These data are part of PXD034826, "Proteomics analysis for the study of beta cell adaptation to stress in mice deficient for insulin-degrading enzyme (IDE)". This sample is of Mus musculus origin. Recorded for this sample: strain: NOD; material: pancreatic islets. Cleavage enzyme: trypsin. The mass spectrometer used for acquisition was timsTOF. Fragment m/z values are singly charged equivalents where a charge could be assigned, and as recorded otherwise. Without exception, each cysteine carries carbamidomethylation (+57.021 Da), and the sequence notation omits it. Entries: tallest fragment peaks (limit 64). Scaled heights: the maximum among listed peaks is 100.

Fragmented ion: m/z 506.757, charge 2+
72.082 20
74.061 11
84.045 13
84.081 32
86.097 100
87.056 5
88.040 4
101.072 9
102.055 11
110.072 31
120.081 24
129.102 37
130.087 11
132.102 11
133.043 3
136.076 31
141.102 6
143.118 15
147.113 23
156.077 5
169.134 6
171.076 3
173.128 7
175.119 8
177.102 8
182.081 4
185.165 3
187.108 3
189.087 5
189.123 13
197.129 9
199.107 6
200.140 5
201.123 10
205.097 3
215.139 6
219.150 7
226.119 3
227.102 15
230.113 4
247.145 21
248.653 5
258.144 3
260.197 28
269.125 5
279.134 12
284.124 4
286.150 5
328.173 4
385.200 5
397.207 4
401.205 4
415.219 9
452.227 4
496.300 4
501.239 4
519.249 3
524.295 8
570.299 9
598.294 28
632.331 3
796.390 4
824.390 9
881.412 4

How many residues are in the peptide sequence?
It contains 9 residues.

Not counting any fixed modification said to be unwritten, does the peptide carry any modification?
No, none to report.

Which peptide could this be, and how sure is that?
ERPSQPEGL 0.95

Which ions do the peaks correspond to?
Imm-E-H2O 84.045
Imm-L/I 86.097
Imm-Q 101.072
a1 102.055
y1 132.102
y2 189.123
b2-NH3 269.125
int PEG 284.124
b2 286.150
y4-H2O 397.207
y4 415.219
b4-H2O 452.227
a5 570.299
b5 598.294
a7 796.390
b7 824.390
b8 881.412

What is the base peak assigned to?
The ion observed at m/z 86.097 is Imm-L/I. It represents the immonium ion of leucine or isoleucine.

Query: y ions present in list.
y1, y2 and y4.

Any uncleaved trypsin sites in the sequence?
No, none.

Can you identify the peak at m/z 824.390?
m/z 824.390 corresponds to b7, i.e. the first 7 residues (ERPSQPE), charge 1+.